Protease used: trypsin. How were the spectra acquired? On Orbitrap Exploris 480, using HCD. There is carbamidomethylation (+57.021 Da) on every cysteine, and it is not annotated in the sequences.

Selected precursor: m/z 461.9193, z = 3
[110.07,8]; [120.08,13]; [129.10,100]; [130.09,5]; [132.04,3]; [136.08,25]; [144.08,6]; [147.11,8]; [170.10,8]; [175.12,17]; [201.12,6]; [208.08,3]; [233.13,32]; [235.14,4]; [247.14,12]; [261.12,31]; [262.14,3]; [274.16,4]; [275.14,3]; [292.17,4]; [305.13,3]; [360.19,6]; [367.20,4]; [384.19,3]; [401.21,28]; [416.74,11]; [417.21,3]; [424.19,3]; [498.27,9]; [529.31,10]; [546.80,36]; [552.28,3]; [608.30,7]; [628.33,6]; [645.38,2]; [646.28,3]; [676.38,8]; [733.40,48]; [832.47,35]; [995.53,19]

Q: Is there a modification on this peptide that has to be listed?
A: None.

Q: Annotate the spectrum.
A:
120.08  imm(F)
136.08  imm(Y)
175.12  y1
233.13  YP-CO internal
261.12  YP internal
274.16  b2-H2O
275.14  b2-NH3
292.17  b2
360.19  PYV internal
367.20  y6²⁺
384.19  y3-NH3
401.21  y3
416.74  y7²⁺
417.21  PYVG internal
424.19  YPY internal
498.27  y8²⁺
529.31  y4
546.80  y9²⁺
552.28  b4
628.33  y10²⁺
676.38  y5
733.40  y6
832.47  y7
995.53  y8

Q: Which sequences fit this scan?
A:
1. KYPYVGFKPER, secure, 99%

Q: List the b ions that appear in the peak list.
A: b2 and b4.

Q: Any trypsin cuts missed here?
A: 1 (after K1).

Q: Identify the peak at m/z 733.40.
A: The ion y6 accounts for m/z 733.40: the last 6 residues (GFKPER), charge 1+.